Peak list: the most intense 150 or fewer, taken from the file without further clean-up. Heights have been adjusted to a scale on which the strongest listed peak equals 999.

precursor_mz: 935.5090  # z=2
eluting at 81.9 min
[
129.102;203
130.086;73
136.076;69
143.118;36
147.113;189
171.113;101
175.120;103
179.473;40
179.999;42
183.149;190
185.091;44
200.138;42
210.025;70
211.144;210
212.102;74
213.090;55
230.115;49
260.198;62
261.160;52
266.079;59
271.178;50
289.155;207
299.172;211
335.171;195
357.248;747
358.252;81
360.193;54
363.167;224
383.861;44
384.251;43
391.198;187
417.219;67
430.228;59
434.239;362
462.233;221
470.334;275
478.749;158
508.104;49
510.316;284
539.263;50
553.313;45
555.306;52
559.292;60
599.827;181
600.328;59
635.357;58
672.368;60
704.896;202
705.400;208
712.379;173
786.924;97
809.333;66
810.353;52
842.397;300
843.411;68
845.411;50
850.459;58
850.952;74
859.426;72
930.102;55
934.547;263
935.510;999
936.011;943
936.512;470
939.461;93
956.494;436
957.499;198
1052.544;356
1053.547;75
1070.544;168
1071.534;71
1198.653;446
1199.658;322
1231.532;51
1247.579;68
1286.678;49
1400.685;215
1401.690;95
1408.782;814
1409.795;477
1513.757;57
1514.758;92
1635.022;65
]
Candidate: VAAGYPLPMKQEDIPLK
Probability: 99%
Other contenders: none
Mods: none
Error: -1.9 ppm
Source protein: Propionyl-CoA carboxylase alpha chain, mitochondrial (NEMVEDRAFT_v1g171935, A7SLP5)
Species: Nematostella vectensis
Observed mass: 1869.003 Da
Labelled peaks: y1 = 147.113 | y2 = 260.198 | y3 = 357.248 | y4 = 470.334 | y10 = 1198.653 | y10++ = 599.827 | y12 = 1408.782 | y12++ = 704.896 | y15++ = 850.459 | b2 = 171.113 | b4 = 299.172 | b5 = 462.233 | b6 = 559.292 | b7 = 672.368 | b13 = 1400.685 | b14 = 1513.757 | y1-H2O = 129.102 | y1-NH3 = 130.086 | a2 = 143.118 | a4 = 271.178 | a5 = 434.239 | precursor++ = 935.510 | int PL-CO = 183.149 | int PL = 211.144 | int AAGY = 363.167 | Y immonium = 136.076 | y3 isotope = 358.252 | y10++ isotope = 600.328 | y12++ isotope = 705.400 | precursor++ isotope = 936.011 | precursor++ 2nd isotope = 936.512 | y10 isotope = 1199.658 | b13 isotope = 1401.690 | y12 isotope = 1409.795 | b14 isotope = 1514.758

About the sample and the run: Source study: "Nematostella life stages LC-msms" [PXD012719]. The biological material was derived from Nematostella vectensis. Peptides were produced with trypsin as the protease. MS instrument: Q Exactive | fragmentation: HCD.